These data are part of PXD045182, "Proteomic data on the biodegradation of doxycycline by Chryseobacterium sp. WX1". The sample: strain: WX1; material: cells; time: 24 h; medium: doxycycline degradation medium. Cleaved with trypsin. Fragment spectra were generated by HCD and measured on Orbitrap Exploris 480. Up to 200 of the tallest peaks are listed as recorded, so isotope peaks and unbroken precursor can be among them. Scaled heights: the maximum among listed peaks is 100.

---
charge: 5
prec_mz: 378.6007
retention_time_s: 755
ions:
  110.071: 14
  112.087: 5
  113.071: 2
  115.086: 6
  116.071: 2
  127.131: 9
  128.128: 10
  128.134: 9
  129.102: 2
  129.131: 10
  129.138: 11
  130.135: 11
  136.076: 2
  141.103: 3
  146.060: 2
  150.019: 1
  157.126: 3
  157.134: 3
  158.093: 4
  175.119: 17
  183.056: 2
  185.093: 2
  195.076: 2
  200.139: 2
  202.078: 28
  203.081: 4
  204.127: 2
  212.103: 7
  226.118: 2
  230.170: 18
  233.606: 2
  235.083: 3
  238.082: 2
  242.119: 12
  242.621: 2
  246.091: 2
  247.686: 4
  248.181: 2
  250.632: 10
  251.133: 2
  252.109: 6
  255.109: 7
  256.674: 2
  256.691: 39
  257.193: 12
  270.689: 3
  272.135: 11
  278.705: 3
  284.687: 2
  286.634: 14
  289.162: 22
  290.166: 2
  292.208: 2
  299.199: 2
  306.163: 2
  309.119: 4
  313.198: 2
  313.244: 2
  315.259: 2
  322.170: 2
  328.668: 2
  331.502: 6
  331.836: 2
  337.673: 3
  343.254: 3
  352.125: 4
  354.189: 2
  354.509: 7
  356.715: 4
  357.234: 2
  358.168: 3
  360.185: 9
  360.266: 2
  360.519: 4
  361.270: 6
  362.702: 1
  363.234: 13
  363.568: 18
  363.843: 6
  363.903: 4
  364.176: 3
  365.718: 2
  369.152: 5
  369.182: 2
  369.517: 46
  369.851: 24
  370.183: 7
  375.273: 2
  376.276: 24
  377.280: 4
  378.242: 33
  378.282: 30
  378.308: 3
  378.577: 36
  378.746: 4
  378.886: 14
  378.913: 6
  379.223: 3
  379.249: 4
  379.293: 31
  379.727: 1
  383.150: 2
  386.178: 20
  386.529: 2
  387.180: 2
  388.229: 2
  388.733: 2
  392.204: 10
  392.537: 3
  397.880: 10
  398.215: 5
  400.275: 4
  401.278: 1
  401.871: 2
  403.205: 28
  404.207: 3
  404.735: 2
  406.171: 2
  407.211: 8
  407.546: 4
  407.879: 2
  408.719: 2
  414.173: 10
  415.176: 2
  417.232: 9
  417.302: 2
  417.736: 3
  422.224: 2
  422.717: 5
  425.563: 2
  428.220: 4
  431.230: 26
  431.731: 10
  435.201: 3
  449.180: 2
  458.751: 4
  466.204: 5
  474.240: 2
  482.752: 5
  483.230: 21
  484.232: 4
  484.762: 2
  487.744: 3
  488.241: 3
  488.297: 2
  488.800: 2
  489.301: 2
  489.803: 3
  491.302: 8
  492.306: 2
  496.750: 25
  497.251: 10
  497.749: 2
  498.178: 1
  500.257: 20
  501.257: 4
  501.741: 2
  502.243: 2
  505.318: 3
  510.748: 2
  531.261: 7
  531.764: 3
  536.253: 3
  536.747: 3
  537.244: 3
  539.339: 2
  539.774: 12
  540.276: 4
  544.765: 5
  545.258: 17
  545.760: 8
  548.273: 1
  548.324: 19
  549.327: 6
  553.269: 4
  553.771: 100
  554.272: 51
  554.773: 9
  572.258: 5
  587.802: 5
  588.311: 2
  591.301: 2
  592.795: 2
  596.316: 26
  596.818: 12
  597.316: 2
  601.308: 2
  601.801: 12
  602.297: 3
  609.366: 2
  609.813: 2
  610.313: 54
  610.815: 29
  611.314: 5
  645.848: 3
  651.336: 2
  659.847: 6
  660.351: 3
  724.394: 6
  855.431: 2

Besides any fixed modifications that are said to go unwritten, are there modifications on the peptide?
Yes, the following: a TMT 6/10/11-plex tag on K3.

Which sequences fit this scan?
NHK[TMT6plex]DHMNLVAPNNR
P(correct): 99%
Runners-up: none close

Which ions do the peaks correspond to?
175.119 y1+, 289.162 y2+, 403.205 y3+, 500.257 y4+, 250.632 y4++, 252.109 b2+, 609.366 b3+, 724.394 b4+, 362.702 b4++, 431.230 b5++, 496.750 b6++, 331.502 b6+++, 553.771 b7++, 369.517 b7+++, 610.313 b8++, 407.211 b8+++, 659.847 b9++, 158.093 y1-NH3+, 272.135 y2-NH3+, 386.178 y3-NH3+, 483.230 y4-NH3+, 242.119 y4-NH3++, 235.083 b2-NH3+, 354.189 b4-NH3++, 422.224 b5-H2O++, 422.717 b5-NH3++, 487.744 b6-H2O++, 488.241 b6-NH3++, 544.765 b7-H2O++, 545.258 b7-NH3++, 601.308 b8-H2O++, 601.801 b8-NH3++, 651.336 b9-NH3++, 212.103 PN internal, 246.091 MN internal, 383.150 HMN internal, 498.178 DHMN internal, 110.071 imm H, 112.087 imm R-NH3, 230.170 cleaved tag, 127.131 reporter ion, 128.128 reporter ion, 128.134 reporter ion, 129.131 reporter ion, 129.138 reporter ion, 130.135 reporter ion, 242.621 y4-NH3++ M+1, 251.133 y4++ M+1, 290.166 y2+ M+1, 331.836 b6+++ M+1, 369.851 b7+++ M+1, 370.183 b7+++ M+2, 387.180 y3-NH3+ M+1, 404.207 y3+ M+1, 407.546 b8+++ M+1, 407.879 b8+++ M+2, 431.731 b5++ M+1, 484.232 y4-NH3+ M+1, 497.251 b6++ M+1, 497.749 b6++ M+2, 501.257 y4+ M+1, 545.760 b7-NH3++ M+1, 554.272 b7++ M+1, 554.773 b7++ M+2, 602.297 b8-NH3++ M+1, 610.815 b8++ M+1, 611.314 b8++ M+2, 660.351 b9++ M+1

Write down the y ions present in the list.
y1, y2, y3 and y4.

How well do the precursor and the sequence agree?
The calculated m/z comes out at 378.6011, for an error of -0.9 ppm.